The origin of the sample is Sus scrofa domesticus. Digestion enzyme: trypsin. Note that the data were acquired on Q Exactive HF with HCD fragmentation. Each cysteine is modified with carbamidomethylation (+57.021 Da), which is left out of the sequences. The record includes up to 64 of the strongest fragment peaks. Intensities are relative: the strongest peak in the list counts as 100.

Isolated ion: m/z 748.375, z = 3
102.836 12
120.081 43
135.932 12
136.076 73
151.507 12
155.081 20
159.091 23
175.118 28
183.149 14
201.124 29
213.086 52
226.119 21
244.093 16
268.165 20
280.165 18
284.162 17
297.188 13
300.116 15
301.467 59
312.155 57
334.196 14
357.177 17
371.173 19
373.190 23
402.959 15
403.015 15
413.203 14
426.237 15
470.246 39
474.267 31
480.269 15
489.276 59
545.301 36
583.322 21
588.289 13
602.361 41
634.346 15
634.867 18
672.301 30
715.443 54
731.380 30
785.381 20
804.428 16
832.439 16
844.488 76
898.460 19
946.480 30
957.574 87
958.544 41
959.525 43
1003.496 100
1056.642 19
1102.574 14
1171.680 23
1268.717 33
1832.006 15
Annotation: {"y1 +R": 175.118, "y4 +ELG": 474.267, "y5 +A": 545.301, "y6 +W": 731.380, "y7 +T": 832.439, "y9 +GG": 946.480, "y10 +G": 1003.496, "y11 +V": 1102.574, "b3 +SDP": 300.116, "b4 +L": 413.203, "b6 +CV": 672.301, "b7 +L": 785.381, "b8 +L": 898.460, "internal-LQD": 357.177, "internal-PLC": 371.173, "internal-LCV": 373.190, "internal-PLCV": 470.246, "imm(W)": 159.091}
Candidates:
1. SDPLCVLLQDVGGGTWAELGR, 99%
Formula: C97H155N27O32S; Bonds covered: 13 of 20; Observed mass: 2242.103 Da
Likely co-fragmented peptide: DLPDVLELISQVR (2+), giving y4 489.276, y5 602.361, y6 715.443, y7 844.488, y8 957.574, y9 1056.642, y11 1268.717